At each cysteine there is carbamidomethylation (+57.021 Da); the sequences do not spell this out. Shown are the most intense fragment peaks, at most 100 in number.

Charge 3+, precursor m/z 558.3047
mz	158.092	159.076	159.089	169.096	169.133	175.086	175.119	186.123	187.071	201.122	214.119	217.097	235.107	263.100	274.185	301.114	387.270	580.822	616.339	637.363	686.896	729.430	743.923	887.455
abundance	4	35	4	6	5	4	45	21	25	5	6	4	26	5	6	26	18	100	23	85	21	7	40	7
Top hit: unidentified

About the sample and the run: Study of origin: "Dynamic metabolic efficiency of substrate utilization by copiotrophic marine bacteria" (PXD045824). Species in the dataset: Alteromonas macleodii and Ruegeria pomeroyi DSS-3. Conditions of this sample: strain: DSS-3; material: cells; medium: acetate. Enzyme: trypsin. Acquisition was done on Orbitrap Fusion.